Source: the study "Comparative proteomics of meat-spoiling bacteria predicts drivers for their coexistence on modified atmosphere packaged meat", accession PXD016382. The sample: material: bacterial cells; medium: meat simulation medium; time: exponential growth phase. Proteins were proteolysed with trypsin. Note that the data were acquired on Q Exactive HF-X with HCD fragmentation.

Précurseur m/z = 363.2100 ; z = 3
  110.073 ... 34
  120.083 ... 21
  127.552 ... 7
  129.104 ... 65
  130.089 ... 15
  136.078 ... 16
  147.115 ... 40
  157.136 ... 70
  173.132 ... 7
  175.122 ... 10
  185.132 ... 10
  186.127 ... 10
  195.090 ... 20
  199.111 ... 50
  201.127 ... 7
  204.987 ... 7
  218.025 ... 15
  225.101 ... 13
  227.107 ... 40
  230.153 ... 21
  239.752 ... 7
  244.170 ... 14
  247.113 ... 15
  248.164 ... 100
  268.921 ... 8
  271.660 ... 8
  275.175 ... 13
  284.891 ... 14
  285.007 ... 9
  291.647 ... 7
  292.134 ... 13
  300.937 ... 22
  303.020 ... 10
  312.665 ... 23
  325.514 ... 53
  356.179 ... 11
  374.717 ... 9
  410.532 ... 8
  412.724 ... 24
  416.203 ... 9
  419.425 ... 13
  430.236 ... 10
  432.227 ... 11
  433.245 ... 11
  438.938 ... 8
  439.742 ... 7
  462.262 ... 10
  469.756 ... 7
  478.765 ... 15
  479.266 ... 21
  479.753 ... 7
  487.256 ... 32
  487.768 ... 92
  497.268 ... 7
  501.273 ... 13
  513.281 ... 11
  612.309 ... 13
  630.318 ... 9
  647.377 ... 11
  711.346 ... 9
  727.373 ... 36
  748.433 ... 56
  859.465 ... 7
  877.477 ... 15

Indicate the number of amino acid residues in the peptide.
Number of residues: 10.

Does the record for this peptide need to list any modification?
Modifications to report: none.

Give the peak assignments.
{"129.104": "y1-H2O", "130.089": "y1-NH3", "147.115": "y1", "230.153": "y2-H2O", "248.164": "y2", "325.514": "y9+++", "374.717": "y7++", "430.236": "y8-H2O++", "462.262": "y4", "478.765": "y9-H2O++", "487.768": "y9++", "647.377": "y6", "748.433": "y7", "859.465": "y8-H2O", "877.477": "y8"}

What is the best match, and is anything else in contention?
LPETGKVDTK, 0.99